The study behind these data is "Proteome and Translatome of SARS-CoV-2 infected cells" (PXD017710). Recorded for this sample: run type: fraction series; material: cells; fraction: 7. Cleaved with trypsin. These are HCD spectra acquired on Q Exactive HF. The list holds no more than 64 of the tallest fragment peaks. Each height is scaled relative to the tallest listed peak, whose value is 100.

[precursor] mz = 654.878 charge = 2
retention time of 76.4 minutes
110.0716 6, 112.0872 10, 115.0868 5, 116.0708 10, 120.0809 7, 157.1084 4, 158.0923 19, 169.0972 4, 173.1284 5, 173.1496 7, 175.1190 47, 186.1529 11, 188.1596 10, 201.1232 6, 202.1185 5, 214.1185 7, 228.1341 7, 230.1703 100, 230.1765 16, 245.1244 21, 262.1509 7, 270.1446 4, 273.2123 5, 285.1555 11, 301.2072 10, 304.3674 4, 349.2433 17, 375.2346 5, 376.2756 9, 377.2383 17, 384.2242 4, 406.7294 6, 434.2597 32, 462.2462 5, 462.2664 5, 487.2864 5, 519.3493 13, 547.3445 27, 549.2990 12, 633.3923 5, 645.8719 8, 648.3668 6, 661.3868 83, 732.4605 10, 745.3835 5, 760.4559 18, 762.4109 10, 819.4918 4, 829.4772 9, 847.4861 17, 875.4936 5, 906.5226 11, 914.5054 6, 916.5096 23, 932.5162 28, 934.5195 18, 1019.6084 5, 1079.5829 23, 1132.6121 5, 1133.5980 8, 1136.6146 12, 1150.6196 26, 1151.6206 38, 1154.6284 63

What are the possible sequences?
[TMT6plex]-FGLNVSSISR
Assignment confidence: 0.99
Not ruled out: nothing close

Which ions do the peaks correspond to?
| m/z | ion |
|---|---|
| 175.1190 | y1+ |
| 262.1509 | y2+ |
| 375.2346 | y3+ |
| 462.2664 | y4+ |
| 549.2990 | y5+ |
| 648.3668 | y6+ |
| 762.4109 | y7+ |
| 875.4936 | y8+ |
| 932.5162 | y9+ |
| 377.2383 | b1+ |
| 434.2597 | b2+ |
| 547.3445 | b3+ |
| 661.3868 | b4+ |
| 760.4559 | b5+ |
| 847.4861 | b6+ |
| 934.5195 | b7+ |
| 157.1084 | y1-H2O+ |
| 158.0923 | y1-NH3+ |
| 245.1244 | y2-NH3+ |
| 745.3835 | y7-NH3+ |
| 914.5054 | y9-H2O+ |
| 829.4772 | b6-H2O+ |
| 916.5096 | b7-H2O+ |
| 349.2433 | a1+ |
| 519.3493 | a3+ |
| 633.3923 | a4+ |
| 732.4605 | a5+ |
| 819.4918 | a6+ |
| 906.5226 | a7+ |
| 645.8719 | precursor-H2O++ |
| 173.1284 | internal SI-CO |
| 201.1232 | internal SI |
| 214.1185 | internal NV |
| 228.1341 | internal LN |
| 285.1555 | internal GLN |
| 384.2242 | internal GLNV |
| 112.0872 | immonium R-NH3 |
| 120.0809 | immonium F |
| 230.1703 | tag ion |

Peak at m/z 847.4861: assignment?
mz=847.4861; ion=b6+; description=the first 6 residues (FGLNVS), charge 1+

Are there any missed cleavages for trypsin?
No, none.